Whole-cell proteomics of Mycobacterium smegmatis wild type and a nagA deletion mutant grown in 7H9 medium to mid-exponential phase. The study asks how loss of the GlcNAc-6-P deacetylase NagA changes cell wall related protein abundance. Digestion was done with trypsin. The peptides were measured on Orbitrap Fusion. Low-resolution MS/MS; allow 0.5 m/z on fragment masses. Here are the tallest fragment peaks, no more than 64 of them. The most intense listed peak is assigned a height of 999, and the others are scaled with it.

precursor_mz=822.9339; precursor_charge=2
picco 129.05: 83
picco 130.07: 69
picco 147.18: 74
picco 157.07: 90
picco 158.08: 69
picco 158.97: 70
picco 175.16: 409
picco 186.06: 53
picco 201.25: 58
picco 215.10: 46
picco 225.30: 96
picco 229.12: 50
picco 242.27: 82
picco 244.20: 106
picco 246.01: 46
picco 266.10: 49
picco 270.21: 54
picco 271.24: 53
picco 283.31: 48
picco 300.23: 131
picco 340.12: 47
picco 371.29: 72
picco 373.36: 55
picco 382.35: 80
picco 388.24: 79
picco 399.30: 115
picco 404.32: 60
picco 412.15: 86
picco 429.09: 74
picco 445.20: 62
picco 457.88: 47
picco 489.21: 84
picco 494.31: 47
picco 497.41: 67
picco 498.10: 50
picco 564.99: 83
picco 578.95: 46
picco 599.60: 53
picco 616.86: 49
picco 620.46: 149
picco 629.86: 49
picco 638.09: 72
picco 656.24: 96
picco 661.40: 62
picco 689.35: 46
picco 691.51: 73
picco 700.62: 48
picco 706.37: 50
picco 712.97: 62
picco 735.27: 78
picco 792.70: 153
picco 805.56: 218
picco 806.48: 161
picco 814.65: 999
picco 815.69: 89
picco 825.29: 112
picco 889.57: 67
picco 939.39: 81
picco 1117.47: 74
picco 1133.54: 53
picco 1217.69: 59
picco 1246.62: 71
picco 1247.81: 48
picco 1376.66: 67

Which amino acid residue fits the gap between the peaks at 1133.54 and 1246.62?
With a residue mass of 113.08, leucine or isoleucine (L/I) matches the gap of 113.08.

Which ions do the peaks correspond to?
y1 +R 175.16 | y2 +A 246.01 | y4 +AA 388.24 | y5 +T 489.21 | y8 +TWY 939.39 | y10 +GH 1133.54 | y11 +I 1246.62 | b2 +RL 270.21 | b3 +E 399.30 | b6 +IGH 706.37 | y1-H2O 157.07 | y2-NH3 229.12 | y3-NH3 300.23 | b3-NH3 382.35 | b4-H2O 494.31 | b6-NH3 689.35 | b10-H2O++ 620.46 | a1 129.05 | a2 242.27 | immonium W 158.97 | y11 isotope 1247.81

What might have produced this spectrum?
RLEIGHTWYTAAAR
Match probability: 99%
Competing matches: -

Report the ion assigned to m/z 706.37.
That peak, m/z 706.37, is b6: the first 6 residues (RLEIGH), charge 1+.

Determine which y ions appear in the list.
y1, y2, y4, y5, y8, y10 and y11.

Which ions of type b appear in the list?
b2, b3 and b6.